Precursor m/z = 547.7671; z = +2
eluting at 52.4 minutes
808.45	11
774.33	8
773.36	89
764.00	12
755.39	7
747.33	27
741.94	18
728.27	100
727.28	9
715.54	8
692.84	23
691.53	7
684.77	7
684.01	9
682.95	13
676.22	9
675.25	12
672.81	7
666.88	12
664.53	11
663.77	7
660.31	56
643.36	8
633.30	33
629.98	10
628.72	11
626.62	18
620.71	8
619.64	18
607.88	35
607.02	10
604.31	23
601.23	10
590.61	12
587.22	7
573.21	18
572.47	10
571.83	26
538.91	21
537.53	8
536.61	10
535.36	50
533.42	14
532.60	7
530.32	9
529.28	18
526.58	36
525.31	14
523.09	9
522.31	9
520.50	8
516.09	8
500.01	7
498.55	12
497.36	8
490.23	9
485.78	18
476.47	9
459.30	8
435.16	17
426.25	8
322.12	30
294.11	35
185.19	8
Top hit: [Carbamidomethyl]-TYISPWDR (45%); else something unlisted (55%)
Observed mass: 1093.520 Da
Peaks accounted for:
- y_4, 573.21
- y_5, 660.31
- y_6, 773.36
- b_2, 322.12
- b_3, 435.16
- b_4, 522.31
- y_6-H2O, 755.39
- b_5-H2O, 601.23
- a_2, 294.11
- precursor-H2O++, 538.91
- y_6 isotope, 774.33

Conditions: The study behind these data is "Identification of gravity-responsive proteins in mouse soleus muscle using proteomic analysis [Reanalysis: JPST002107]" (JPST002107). The material is from Mus musculus. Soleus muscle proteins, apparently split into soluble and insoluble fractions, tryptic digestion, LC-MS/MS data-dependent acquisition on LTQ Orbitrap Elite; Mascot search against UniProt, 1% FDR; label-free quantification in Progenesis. Sample details: strain: C57BL/6J; material: soleus muscle; treatment: hypergravity. The sample was digested using trypsin. The measurements were made on LTQ Orbitrap Elite. Expect fragment mass errors of up to 0.5 m/z.